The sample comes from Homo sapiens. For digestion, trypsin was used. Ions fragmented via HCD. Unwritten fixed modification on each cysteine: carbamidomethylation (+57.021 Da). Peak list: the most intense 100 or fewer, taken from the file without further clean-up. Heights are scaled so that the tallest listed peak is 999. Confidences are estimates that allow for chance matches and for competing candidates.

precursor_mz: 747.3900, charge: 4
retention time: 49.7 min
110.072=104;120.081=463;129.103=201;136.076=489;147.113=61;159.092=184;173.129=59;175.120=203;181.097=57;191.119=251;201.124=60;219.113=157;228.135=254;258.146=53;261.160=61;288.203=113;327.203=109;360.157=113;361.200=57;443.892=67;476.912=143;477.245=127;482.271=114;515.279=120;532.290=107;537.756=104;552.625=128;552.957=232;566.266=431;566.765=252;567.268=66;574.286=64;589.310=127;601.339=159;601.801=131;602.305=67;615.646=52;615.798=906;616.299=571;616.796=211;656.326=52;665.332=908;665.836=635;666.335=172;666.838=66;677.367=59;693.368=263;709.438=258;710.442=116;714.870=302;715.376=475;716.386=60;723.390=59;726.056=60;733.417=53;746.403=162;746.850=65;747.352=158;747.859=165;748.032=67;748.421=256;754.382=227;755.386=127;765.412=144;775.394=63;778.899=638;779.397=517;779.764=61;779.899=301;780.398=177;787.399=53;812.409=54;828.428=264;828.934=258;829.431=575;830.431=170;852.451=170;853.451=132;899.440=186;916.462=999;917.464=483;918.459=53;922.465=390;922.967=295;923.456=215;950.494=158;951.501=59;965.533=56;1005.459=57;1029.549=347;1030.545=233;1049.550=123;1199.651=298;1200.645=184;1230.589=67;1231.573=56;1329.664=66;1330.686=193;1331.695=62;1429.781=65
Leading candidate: HVDAHATLNDGVVVQVMGLLSNNNQALR isolated at M+1 - 90%
Elemental formula: C126H209N41O41S
Calculated monoisotopic mass: 2984.5250 Da
Intensity explained: 69%
Bonds covered: 16 of 27
Protein: Ras GTPase-activating protein-binding protein 1 (G3BP1, Q13283)
Location: 79-106
Protein's organism: Homo sapiens
Measured neutral mass: 2985.531 Da (M+1 peak)
Order taken from the database: H1-D10, N24-A26
Explained peaks:
ion	m/z
immonium H	110.072
int LS-CO	173.129
y1	175.120
int LS	201.124
int LN	228.135
y2	288.203
int VVQ	327.203
b13+++	443.892
b14+++	476.912
b14+++ 13C	477.245
y9++	515.279
b10++	537.756
b16+++	552.625
b16+++ 13C	552.957
b11++	566.266
b11++ 13C	566.765
b11++ 13C2	567.268
y5	601.339
b12++	615.798
b12++ 13C	616.299
b12++ 13C2	616.796
b13-H2O++	656.326
b13++	665.332
b13++ 13C	665.836
b13++ 13C2	666.335
b13++ 13C3	666.838
b14++	714.870
y6	715.376
y6 13C	716.386
b15++	778.899
b15++ 13C	779.397
b15++ 13C2	779.899
b15++ 13C3	780.398
y7-NH3	812.409
b16++	828.428
b16++ 13C	828.934
y7	829.431
y7 13C	830.431
y8-NH3	899.440
y8	916.462
y8 13C	917.464
y8 13C2	918.459
b18++	922.465
b18++ 13C	922.967
y9	1029.549
y9 13C	1030.545
y11	1199.651
y11 13C	1200.645
b12	1230.589
b13	1329.664
y12	1330.686
y12 13C	1331.695
y13	1429.781